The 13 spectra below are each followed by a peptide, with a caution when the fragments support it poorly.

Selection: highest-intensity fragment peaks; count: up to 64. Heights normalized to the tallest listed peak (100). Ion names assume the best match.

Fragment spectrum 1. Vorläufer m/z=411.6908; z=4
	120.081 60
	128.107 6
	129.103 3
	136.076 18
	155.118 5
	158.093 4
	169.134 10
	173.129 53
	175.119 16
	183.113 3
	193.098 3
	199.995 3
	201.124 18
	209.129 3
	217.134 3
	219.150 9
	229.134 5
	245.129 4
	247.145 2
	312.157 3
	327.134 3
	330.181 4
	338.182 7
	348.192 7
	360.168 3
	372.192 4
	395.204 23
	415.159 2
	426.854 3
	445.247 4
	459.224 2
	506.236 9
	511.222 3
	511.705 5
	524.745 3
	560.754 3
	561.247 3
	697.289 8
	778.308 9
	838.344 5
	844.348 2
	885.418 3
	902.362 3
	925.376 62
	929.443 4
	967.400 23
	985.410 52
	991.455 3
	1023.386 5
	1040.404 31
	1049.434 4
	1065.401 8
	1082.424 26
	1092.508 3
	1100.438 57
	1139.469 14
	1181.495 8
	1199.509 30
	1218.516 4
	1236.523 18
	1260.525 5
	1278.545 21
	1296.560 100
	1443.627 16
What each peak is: 120.081 [immonium F], 136.076 [immonium Y], 158.093 [y1-17], 173.129 [a2], 175.119 [y1], 183.113 [b2-18], 201.124 [b2], 217.134 [internal FP-28], 219.150 [internal VF-28], 245.129 [internal FP], 247.145 [internal VF], 330.181 [b3-18], 338.182 [y2], 348.192 [b3], 395.204 [y3], 445.247 [b4], 506.236 [y4-18], 697.289 [b6], 1082.424 [y8-18], 1100.438 [y8], 1181.495 [y9-18], 1199.509 [y9], 1278.545 [y10-18], 1296.560 [y10], 1443.627 [y11]
Leading candidate: TVFPVDFIYEGYR and a calcium ion in place of two protons (+37.947 Da), position not fixed by the fragments, 0.90
From protein: Biotin carboxylase (SMACR_09567, A0A8S8ZG96)
Protein positions: 609-621

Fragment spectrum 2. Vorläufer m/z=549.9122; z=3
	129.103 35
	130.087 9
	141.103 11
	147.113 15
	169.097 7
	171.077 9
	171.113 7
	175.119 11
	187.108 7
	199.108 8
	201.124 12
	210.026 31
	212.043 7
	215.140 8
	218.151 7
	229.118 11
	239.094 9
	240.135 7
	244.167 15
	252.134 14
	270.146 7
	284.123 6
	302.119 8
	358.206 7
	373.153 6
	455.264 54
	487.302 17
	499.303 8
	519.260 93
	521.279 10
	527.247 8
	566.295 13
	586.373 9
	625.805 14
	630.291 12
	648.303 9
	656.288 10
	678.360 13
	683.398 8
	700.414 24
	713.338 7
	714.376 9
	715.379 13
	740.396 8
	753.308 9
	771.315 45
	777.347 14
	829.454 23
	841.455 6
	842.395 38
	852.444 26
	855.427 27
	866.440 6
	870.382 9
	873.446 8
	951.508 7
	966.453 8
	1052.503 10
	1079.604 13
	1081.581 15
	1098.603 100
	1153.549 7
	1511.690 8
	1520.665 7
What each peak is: 129.103 [y1-18], 130.087 [y1-17], 147.113 [y1], 244.167 [y2], 625.805 [y12(2+)], 678.360 [y6], 866.440 [y8], 1052.503 [y10], 1153.549 [y11]
Leading candidate: M(ox)C(cam)SPTGESTPHEAPK as its M+3 isotope, 0.90
Molecular formula: C66H105N19O26S2
Bonds covered: 7 of 14
From protein: Cut9 interacting protein Scn1 (SMACR_01680, A0A8S8ZYQ2)
Protein positions: 1-15
Likely interfering peptide: PADKDEDVEEPGM(ox)AK (3+, m/z 549.58): 169.097 [b2], 218.151 [y2], 284.123 [b3], 519.260 [y5], 527.247 [b5], 648.303 [y6], 656.288 [b6], 771.315 [b7], 777.347 [y7], 870.382 [b8]

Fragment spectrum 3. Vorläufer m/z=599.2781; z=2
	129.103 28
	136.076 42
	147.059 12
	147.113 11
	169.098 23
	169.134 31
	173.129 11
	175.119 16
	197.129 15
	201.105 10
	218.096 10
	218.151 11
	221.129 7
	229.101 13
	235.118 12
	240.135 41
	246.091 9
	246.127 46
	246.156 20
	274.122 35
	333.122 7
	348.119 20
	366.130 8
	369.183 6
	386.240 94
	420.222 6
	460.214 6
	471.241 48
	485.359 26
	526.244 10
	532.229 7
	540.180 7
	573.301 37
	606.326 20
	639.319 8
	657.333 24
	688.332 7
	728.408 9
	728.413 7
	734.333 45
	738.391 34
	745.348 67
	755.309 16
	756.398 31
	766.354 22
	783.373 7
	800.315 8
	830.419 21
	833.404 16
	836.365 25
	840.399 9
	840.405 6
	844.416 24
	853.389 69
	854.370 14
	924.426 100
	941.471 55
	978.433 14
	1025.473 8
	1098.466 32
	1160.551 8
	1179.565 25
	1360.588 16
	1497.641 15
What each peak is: 129.103 [y1-18], 136.076 [immonium Y], 147.113 [y1], 218.151 [y2], 240.135 [internal PAA], 246.127 [a2], 274.122 [b2], 333.122 [internal C(pam)AS], 386.240 [y4], 606.326 [y6], 766.354 [y7], 836.365 [y8-17], 853.389 [y8], 924.426 [y9], 1098.466 [y10]
Leading candidate: VC(pam)ASC(cam)GYPAAK, 0.90
Molecular formula: C50H80N14O16S2
Error: +8.2 ppm
Bonds covered: 8 of 10
From protein: Ribosomal protein L37 (SMACR_05410, A0A8S8ZMG4)
Protein positions: 33-43

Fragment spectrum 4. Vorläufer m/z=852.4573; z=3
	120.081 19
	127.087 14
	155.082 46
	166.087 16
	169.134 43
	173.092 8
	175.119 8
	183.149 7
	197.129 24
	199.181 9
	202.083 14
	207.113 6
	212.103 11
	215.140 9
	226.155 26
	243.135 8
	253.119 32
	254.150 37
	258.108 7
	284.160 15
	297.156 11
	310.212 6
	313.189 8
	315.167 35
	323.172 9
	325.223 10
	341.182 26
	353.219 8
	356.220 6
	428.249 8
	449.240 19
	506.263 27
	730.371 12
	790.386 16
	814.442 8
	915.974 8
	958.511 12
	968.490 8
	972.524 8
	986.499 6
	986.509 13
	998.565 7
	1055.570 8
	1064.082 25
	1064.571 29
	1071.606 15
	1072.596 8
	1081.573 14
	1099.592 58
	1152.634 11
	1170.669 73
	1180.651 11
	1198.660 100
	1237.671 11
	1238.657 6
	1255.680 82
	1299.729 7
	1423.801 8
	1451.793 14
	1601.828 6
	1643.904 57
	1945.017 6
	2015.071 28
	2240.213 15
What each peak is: 202.083 [b2], 297.156 [b3-18], 315.167 [b3], 428.249 [b4], 814.442 [y8], 915.974 [y16(2+)], 972.524 [y17(2+)], 1055.570 [y19-18(2+)], 1064.571 [y19(2+)], 1152.634 [b21-18(2+)], 2015.071 [y18]
Leading candidate: NSLILAILDEYRPN(deam)KPNVGNVSK, 0.35 or something else, 0.65

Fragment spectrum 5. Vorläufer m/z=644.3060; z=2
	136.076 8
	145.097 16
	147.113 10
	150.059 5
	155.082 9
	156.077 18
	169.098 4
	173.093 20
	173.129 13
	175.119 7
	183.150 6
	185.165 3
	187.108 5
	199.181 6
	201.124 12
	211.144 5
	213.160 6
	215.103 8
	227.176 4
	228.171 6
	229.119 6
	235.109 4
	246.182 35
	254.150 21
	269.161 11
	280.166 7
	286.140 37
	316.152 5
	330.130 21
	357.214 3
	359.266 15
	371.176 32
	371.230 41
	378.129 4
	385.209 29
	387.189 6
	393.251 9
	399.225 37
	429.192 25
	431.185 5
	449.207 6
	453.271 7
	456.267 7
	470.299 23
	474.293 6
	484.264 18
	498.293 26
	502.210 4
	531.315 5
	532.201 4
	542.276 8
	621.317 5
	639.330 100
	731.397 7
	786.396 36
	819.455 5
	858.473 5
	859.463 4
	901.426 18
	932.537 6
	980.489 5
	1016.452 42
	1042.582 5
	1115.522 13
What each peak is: 145.097 [a2], 155.082 [b2-18], 156.077 [y1], 173.093 [b2], 254.150 [b3-18], 269.161 [y2], 316.152 [internal TVD], 330.130 [internal VDD], 371.176 [internal PLC(cam)], 378.129 [internal DDF], 387.189 [b4], 429.192 [y3], 502.210 [b5], 542.276 [y4], 639.330 [y5], 786.396 [y6], 901.426 [y7], 1016.452 [y8], 1115.522 [y9]
Leading candidate: ATVDDFPLC(cam)IH, 0.99
Molecular formula: C57H86N14O18S
Error: +0.7 ppm
Bonds covered: 9 of 10
From protein: Uncharacterized protein (SMACR_05514, A0A8S8ZXK1)
Protein positions: 41-51

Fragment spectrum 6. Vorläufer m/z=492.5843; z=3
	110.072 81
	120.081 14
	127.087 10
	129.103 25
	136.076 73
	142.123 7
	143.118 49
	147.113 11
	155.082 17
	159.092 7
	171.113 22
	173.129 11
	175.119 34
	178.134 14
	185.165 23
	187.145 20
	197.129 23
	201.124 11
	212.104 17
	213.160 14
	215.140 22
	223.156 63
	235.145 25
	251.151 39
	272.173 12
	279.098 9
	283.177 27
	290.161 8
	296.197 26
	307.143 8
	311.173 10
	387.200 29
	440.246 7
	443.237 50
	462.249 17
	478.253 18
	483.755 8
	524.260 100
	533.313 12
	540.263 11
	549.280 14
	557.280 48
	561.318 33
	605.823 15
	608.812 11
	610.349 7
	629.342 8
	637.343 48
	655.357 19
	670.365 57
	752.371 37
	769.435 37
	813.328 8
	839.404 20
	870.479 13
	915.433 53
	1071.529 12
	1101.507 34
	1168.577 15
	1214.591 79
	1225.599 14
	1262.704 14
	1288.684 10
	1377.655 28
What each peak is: 110.072 [immonium H], 127.087 [internal GP-28], 136.076 [immonium Y], 143.118 [internal IG-28], 155.082 [internal GP], 171.113 [internal IG], 175.119 [y1], 212.104 [internal GPG], 223.156 [a2], 251.151 [b2], 272.173 [y2], 279.098 [internal YD], 290.161 [b3-18], 311.173 [internal GPGV], 387.200 [y3], 462.249 [b5], 524.260 [y4], 561.318 [b6], 637.343 [y5], 752.371 [y6], 839.404 [b8], 915.433 [y7], 1071.529 [y9], 1168.577 [y10], 1225.599 [y11]
Leading candidate: HIGPGVYDIHS(fo)PR, 0.90
Molecular formula: C66H98N20O19
Error: -0.4 ppm
Bonds covered: 11 of 12
From protein: 5-methyltetrahydropteroyltriglutamate--homocysteine S-methyltransferase (SMACR_05345, A0A8S8ZWH3)
Protein positions: 696-708

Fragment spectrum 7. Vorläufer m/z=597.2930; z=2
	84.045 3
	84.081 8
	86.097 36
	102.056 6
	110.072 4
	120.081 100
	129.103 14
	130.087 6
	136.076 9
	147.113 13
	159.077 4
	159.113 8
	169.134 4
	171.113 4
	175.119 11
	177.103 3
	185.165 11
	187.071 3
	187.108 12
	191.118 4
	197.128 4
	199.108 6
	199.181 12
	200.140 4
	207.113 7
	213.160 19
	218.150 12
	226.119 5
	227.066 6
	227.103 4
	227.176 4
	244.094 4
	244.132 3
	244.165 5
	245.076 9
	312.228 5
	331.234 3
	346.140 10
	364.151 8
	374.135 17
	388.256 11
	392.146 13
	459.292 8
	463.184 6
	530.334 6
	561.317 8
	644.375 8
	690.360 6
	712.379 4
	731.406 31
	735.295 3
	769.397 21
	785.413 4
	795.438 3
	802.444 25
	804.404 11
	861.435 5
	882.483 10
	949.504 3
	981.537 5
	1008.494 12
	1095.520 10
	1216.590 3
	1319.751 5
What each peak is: 84.045 [immonium E-18], 84.081 [immonium K-17], 86.097 [immonium L/I], 102.056 [immonium E], 120.081 [immonium F], 129.103 [y1-18], 130.087 [y1-17], 147.113 [y1], 159.077 [internal AS], 171.113 [internal GL], 200.140 [y2-18], 218.150 [y2], 227.066 [b2-18], 245.076 [b2], 331.234 [y3], 364.151 [a3], 374.135 [b3-18], 388.256 [y4], 392.146 [b3], 459.292 [y5], 463.184 [b4], 530.334 [y6], 644.375 [y7], 731.406 [y8], 735.295 [b7], 785.413 [y9-17], 802.444 [y9], 949.504 [y10]
Leading candidate: (fo)-ESFASNAAGLAK, 0.60 or ES(fo)FASNAAGLAK, 0.30
The doubt is over which residue is modified.
From protein: Glutamine synthetase (SMACR_09041, A0A8S8ZJC2)
Protein positions: 6-17

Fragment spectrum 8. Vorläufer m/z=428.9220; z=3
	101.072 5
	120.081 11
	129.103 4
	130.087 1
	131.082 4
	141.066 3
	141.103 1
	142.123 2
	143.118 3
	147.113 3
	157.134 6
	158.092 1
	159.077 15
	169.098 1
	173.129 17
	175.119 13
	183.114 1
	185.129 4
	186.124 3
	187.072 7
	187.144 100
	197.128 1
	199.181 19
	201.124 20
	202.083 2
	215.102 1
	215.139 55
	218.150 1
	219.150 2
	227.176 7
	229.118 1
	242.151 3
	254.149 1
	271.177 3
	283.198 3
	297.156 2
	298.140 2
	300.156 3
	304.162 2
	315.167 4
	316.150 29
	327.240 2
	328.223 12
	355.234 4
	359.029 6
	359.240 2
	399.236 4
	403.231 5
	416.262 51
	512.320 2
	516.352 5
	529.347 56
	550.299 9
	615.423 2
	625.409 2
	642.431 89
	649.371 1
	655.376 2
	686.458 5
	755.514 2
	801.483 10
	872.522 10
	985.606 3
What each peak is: 129.103 [y1-18], 130.087 [y1-17], 147.113 [y1], 159.077 [a2], 187.072 [b2], 201.124 [y2-17], 218.150 [y2], 300.156 [b3], 516.352 [y4], 615.423 [y5], 686.458 [y6], 801.483 [y7], 872.522 [y8], 985.606 [y9]
Leading candidate: DAILADAVK(cam)LAK, 0.40 or something else, 0.60

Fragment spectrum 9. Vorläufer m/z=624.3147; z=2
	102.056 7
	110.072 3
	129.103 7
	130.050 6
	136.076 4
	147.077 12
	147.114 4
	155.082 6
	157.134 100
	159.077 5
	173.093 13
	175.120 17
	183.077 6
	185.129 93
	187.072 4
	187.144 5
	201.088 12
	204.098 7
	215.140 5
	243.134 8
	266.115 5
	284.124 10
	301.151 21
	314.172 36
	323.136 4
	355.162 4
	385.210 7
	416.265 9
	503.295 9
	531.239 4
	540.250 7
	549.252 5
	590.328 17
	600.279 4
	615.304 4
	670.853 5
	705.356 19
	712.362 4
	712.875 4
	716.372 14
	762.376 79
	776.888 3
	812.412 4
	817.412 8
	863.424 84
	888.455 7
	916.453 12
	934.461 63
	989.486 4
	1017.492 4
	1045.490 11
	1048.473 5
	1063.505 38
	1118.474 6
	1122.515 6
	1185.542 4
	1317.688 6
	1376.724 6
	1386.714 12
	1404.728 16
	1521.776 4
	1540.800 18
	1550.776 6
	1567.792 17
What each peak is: 102.056 [immonium E], 155.082 [internal AT-18], 157.134 [a2], 159.077 [internal TG], 173.093 [internal AT], 175.120 [y1], 183.077 [internal EA-18], 185.129 [b2], 201.088 [internal EA], 215.140 [internal LE-28], 243.134 [internal LE], 314.172 [b3], 385.210 [b4], 416.265 [y4], 503.295 [y5], 590.328 [y6], 705.356 [y7], 762.376 [y8], 863.424 [y9], 916.453 [y10-18], 934.461 [y10], 1045.490 [y11-18], 1063.505 [y11]
Leading candidate: ALEATGS(fo)SSGAIR, 0.90
Molecular formula: C50H86N16O21
Error: -0.4 ppm
Bonds covered: 9 of 12
From protein: Peptidyl-prolyl cis-trans isomerase (SMACR_01404, A0A8S8ZUD7)
Protein positions: 198-210

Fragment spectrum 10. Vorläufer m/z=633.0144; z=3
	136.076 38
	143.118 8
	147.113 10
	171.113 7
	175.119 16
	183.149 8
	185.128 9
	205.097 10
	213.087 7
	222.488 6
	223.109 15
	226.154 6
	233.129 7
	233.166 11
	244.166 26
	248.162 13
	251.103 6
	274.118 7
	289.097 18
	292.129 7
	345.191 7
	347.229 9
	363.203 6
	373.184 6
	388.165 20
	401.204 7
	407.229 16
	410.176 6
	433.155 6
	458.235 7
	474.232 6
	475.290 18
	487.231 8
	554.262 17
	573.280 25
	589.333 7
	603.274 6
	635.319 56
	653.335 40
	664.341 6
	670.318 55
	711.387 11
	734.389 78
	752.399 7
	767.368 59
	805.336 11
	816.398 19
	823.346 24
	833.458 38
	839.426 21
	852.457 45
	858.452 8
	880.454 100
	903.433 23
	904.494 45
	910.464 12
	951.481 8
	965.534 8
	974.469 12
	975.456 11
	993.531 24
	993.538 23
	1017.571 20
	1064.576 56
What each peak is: 143.118 [internal AV-28], 147.113 [y1], 171.113 [internal AV], 185.128 [internal LA], 213.087 [internal PD], 248.162 [y2], 289.097 [internal C(cam)GA], 347.229 [y3], 388.165 [internal VC(cam)GA], 458.235 [b4], 475.290 [y5], 635.319 [y6], 670.318 [b6], 734.389 [y7], 767.368 [b7], 833.458 [y8], 852.457 [a8], 880.454 [b8], 904.494 [y9], 993.538 [b9], 1017.571 [y10], 1064.576 [b10]
Leading candidate: TAERPDPILAVVC(cam)GAVTK, 0.99
Molecular formula: C82H141N23O26S
Error: +3.9 ppm
Bonds covered: 12 of 17
From protein: Biotin carboxylase (SMACR_09567, A0A8S8ZG96)
Protein positions: 563-580

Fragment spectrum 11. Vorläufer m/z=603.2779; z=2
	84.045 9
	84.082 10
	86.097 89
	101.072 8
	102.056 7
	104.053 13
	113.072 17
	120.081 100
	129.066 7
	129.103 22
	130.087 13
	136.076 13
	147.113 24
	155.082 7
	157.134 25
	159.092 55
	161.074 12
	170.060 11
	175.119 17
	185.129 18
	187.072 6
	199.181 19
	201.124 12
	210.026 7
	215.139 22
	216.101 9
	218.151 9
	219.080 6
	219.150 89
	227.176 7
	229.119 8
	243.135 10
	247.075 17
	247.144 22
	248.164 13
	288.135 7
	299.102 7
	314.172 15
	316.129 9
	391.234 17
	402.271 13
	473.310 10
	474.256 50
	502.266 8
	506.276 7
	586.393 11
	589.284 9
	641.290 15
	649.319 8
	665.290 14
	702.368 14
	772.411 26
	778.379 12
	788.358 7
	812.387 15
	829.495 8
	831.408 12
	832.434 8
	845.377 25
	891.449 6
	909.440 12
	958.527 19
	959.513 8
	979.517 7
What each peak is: 84.045 [immonium E-18], 84.082 [immonium K-17], 86.097 [immonium L/I], 102.056 [immonium E], 104.053 [immonium M], 129.103 [y1-18], 130.087 [y1-17], 147.113 [y1], 159.092 [immonium W], 161.074 [a2], 248.164 [y2], 474.256 [y4], 589.284 [y5], 702.368 [y6], 831.408 [y7]
Leading candidate: GMWEIDPETK, 0.99
Molecular formula: C53H80N12O18S
Error: -1.8 ppm
Bonds covered: 6 of 9
From protein: Arf-GAP domain-containing protein (SMACR_04786, A0A8S9A0T4)
Protein positions: 5-14

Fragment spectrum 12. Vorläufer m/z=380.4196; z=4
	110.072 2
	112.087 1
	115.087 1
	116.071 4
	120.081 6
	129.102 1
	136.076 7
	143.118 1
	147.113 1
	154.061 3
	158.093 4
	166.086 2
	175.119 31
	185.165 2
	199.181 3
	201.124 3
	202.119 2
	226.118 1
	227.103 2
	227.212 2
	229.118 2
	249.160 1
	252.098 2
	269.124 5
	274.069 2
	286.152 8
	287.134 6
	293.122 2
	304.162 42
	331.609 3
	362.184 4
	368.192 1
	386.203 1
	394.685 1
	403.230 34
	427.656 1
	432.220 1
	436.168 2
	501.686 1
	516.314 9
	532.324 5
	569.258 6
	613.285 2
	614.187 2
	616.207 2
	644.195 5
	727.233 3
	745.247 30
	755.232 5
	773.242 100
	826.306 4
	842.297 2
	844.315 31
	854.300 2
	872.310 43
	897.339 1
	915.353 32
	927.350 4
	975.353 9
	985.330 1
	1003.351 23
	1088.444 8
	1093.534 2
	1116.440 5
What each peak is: 112.087 [immonium R-17], 120.081 [immonium F], 158.093 [y1-17], 175.119 [y1], 201.124 [internal EV-28], 202.119 [y3(2+)], 229.118 [internal EV], 286.152 [y2-18], 287.134 [y2-17], 304.162 [y2], 386.203 [y3-17], 403.230 [y3], 516.314 [y4], 616.207 [a7], 644.195 [b7], 745.247 [a8], 755.232 [b8-18], 773.242 [b8], 844.315 [a9], 854.300 [b9-18], 872.310 [b9], 975.353 [a10], 1003.351 [b10], 1088.444 [a11], 1116.440 [b11]
Leading candidate: ASFGEGGEVMLVER with a calcium ion in place of two protons (+37.947 Da); the site is not settled, 0.90
From protein: Uncharacterized protein (SMACR_01282, A0A8S8ZXI4)
Protein positions: 238-251

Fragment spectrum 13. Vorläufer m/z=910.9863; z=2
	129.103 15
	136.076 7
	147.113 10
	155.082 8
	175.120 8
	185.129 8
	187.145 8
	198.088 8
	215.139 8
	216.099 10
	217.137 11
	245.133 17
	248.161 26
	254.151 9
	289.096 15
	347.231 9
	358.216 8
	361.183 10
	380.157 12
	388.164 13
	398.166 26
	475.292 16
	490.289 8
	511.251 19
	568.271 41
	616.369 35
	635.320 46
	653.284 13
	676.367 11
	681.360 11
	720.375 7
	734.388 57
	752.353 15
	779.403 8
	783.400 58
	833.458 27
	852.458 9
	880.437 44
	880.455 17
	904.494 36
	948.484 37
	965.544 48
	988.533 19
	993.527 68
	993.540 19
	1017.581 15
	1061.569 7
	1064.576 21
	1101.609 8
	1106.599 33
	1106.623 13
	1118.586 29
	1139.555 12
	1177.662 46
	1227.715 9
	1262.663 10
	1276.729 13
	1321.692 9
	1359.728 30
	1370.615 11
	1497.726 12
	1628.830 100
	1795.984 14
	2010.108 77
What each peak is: 129.103 [y1-18], 136.076 [immonium Y], 147.113 [y1], 217.137 [a2], 245.133 [b2], 358.216 [b3], 616.369 [y6], 720.375 [b7], 833.458 [b8], 948.484 [b9], 988.533 [y10], 1101.609 [y11], 1321.692 [y13]
Leading candidate: MLIAAGYIN(deam)GSIPTITGK, 0.65 or something else, 0.35

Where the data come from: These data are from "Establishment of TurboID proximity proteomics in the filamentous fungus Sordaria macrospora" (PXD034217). The sample originates from Sordaria macrospora. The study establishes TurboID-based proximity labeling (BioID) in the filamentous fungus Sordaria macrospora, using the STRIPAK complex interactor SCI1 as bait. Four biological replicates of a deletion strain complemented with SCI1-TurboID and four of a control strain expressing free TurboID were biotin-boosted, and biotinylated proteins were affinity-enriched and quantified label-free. Digested with trypsin. The mass spectrometer used for acquisition was Q Exactive HF. Fragments with a clear isotope pattern were recalculated as singly charged ions.